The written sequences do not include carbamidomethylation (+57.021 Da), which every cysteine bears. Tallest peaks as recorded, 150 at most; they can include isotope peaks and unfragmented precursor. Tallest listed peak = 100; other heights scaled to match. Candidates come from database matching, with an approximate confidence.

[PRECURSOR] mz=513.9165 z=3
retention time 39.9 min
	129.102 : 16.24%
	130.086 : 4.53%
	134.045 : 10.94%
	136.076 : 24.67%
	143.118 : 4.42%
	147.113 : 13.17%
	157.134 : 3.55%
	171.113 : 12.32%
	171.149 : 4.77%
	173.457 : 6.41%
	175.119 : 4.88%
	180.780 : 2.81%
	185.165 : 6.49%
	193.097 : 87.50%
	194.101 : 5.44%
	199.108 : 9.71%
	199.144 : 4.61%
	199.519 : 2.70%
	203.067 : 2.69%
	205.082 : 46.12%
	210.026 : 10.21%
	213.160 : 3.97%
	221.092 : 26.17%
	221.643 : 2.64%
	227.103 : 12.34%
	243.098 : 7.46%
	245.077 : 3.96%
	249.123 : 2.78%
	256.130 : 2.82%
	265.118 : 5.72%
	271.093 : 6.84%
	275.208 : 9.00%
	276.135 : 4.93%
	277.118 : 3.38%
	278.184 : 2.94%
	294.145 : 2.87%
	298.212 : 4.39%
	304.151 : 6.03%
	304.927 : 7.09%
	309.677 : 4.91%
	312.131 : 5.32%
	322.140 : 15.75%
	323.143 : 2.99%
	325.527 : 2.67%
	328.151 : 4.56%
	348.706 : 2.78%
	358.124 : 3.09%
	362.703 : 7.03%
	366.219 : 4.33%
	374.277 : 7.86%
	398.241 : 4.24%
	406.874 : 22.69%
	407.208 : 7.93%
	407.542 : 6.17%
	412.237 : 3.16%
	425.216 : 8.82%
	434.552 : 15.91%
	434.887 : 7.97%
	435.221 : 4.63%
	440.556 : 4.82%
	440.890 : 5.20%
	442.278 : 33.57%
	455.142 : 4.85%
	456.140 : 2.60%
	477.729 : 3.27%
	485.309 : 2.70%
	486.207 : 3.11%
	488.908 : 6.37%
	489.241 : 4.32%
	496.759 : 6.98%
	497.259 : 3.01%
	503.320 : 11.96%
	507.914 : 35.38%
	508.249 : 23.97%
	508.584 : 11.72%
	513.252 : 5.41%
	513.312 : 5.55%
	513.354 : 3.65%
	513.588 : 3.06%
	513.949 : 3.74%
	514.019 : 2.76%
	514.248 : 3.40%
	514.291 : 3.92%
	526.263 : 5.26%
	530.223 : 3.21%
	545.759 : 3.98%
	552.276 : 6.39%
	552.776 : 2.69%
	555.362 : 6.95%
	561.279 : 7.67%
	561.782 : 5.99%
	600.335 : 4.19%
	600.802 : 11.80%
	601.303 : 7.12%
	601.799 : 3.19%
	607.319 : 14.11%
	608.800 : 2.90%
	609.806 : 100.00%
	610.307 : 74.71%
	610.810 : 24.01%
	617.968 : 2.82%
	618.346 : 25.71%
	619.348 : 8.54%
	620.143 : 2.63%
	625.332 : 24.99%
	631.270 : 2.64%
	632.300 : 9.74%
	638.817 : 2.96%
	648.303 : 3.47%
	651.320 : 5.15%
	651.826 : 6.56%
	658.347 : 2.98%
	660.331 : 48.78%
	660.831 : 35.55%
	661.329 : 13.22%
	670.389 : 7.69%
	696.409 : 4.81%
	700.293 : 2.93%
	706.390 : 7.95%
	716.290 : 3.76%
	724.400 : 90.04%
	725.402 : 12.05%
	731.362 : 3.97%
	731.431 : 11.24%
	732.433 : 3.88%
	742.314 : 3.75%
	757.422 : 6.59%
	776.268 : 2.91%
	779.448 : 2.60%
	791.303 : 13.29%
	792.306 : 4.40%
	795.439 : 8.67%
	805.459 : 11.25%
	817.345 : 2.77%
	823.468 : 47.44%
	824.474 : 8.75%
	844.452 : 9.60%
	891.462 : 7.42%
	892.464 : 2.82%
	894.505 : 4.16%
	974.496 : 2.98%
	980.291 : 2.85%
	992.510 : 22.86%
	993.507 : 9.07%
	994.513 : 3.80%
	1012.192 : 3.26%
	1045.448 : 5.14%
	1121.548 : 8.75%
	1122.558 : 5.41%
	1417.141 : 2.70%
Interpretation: GYTPETCLDEVKK, probability 0.99
PTMs: only the fixed ones
Chemical formula: C66H106N16O24S
Monoisotopic mass: 1538.7287 Da
Matched intensity: 58%
Backbone bonds with an ion: 11 of 12
Protein match: Uncharacterized protein (cbdbA818, A0A916NZ98)
Neutral mass: 1538.728 Da
Order not fixed by the main ion series: G1-Y2
Explained peaks: y1 +K 147.113, y2 +K 275.208, y3 +V 374.277, y4 +E 503.320, y5 +D 618.346, y5 2+ 309.677, y6 +L 731.431, y6 2+ 366.219, y7 +C 891.462, y8 +T 992.510, y8 2+ 496.759, y9 +E 1121.548, y9 2+ 561.279, y10 2+ +P 609.806, y10 3+ 406.874, y11 2+ +T 660.331, y11 3+ 440.556, b2 +GY 221.092, b3 +T 322.140, y1-H2O 129.102, y1-NH3 130.086, y4-H2O 485.309, y5-H2O 600.335, y8-H2O 974.496, y9-H2O 2+ 552.276, y10-H2O 2+ 600.802, y11-H2O 2+ 651.320, b5-H2O 530.223, b6-H2O 631.270, b7-H2O 791.303, a2 193.097, a3 294.145, prec-H2O 3+ 507.914, TP-CO internal 171.113, TP internal 199.108, PE internal 227.103, DE internal 245.077, YT internal 265.118, TPE internal 328.151, PETCLD internal 716.290, Imm-Y 136.076, a2 isotope 194.101, b3 isotope 323.143, y10 3+ isotope 407.208, y10 3+ 2nd isotope 407.542, y11 3+ isotope 440.890, y8 2+ isotope 497.259, prec-H2O 3+ isotope 508.249, prec-H2O 3+ 2nd isotope 508.584, y9-H2O 2+ isotope 552.776, y9 2+ isotope 561.782, y10-H2O 2+ isotope 601.303, y10 2+ isotope 610.307, y10 2+ 2nd isotope 610.810, y5 isotope 619.348, y11-H2O 2+ isotope 651.826, y11 2+ isotope 660.831, y11 2+ 2nd isotope 661.329, y6 isotope 732.433, b7-H2O isotope 792.306, y7 isotope 892.464, y8 isotope 993.507, y8 2nd isotope 994.513, y9 isotope 1122.558
Likely also present: SSHITVVVAD, 2+, precursor 514.27. Ions: y1 134.045, y2 205.082, y3 304.151, b3 312.131, b4 425.216, b5 526.263, b6 625.332, b7 724.400, b8 823.468, b9 894.505

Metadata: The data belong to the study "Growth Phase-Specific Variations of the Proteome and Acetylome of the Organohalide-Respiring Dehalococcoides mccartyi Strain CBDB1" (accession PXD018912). The biological source of the sample is Dehalococcoides mccartyi CBDB1. The sample: strain: CBDB1; material: cells; medium: carbonate-buffered synthetic medium with acetate, hydrogen and 1,2,3-trichlorobenzene. Proteins were digested with trypsin.